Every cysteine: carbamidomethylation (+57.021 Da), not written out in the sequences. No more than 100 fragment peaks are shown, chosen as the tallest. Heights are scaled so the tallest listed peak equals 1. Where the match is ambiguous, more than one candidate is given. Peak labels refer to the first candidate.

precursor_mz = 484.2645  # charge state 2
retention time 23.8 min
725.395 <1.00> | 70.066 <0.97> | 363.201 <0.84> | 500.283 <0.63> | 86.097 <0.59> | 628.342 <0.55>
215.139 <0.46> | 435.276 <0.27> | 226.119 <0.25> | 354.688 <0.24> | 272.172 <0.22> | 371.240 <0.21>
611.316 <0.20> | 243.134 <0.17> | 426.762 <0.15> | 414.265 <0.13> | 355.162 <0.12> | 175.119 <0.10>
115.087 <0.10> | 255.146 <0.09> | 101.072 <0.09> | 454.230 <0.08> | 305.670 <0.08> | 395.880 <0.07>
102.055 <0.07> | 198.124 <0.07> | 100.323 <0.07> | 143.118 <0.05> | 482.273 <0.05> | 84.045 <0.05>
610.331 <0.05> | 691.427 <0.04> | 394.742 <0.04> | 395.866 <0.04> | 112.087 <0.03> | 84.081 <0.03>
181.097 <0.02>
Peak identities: 175.119 = y1; 272.172 = y2; 371.240 = y3; 500.283 = y4; 628.342 = y5; 725.395 = y6; 363.201 = y6(2+); 243.134 = b2; 255.146 = y2-NH3; 482.273 = y4-H2O; 610.331 = y5-H2O; 611.316 = y5-NH3; 305.670 = y5-H2O(2+); 354.688 = y6-NH3(2+); 215.139 = a2; 198.124 = internal PQ-CO; 226.119 = internal PQ; 355.162 = internal EPQ; 454.230 = internal PQEV; 70.066 = immonium P; 84.045 = immonium E-H2O; 86.097 = immonium L/I; 101.072 = immonium Q; 102.055 = immonium E; 112.087 = immonium R-NH3
Rank 1: LEPQEVPR
P(correct): 0.99
Other contenders: nothing close
Precursor mass error: +1.0 ppm
Explained intensity: 88%
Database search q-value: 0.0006
Protein match: NF-kappa-B inhibitor alpha (NFKBIA, P25963)
Species: Homo sapiens
Precursor neutral mass: 966.514 Da

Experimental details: Sample: Homo sapiens. The protein sample was treated with trypsin for digestion. Fragmentation was carried out by HCD, with Q Exactive HF as the instrument.